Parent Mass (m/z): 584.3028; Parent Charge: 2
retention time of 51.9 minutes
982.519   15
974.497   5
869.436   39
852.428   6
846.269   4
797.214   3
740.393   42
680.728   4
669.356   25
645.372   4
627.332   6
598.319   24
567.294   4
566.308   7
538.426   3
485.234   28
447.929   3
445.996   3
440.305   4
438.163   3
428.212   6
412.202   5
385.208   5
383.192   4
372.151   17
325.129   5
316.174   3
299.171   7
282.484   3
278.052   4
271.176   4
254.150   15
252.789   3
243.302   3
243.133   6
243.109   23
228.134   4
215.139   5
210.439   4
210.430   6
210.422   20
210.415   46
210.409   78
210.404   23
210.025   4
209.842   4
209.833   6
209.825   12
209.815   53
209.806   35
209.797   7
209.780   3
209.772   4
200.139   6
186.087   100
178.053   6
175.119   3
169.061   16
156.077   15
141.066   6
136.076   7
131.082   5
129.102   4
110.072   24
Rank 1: ANIEAAILESH
Confidence: high, 99%
PTMs: none
Elemental formula: C50H82N14O18
Calculated monoisotopic mass: 1166.5932 Da
Precursor mass error: -1.8 ppm
Cleavages seen: 9 of 10
From protein: Homeobox-containing protein 1 (HMBOX1, Q6NT76)
Protein positions: 341-351
Organism: Homo sapiens
Neutral mass: 1166.591 Da
Order not shown by the fragments: A1-N2
Explained peaks: 186.087 b2 | 740.393 y7 | 869.436 y8 | 485.234 y4 | 669.356 y6 | 598.319 y5 | 110.072 imm H | 243.109 y2 | 372.151 y3 | 169.061 b2-NH3 | 982.519 y9 | 156.077 y1 | 299.171 b3 | 428.212 b4 | 243.133 IE internal | 200.139 NI-CO internal | 385.208 IEAA internal | 215.139 IE-CO internal | 271.176 a3 | 228.134 NI internal

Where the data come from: The specimen is from Homo sapiens. Recorded for this sample: strain: U2OS; material: cells; extract: SUMO-modified peptides enriched; method: Q Exactive HF, fractionated; fraction: fraction 1. Ion dissociation was performed by HCD.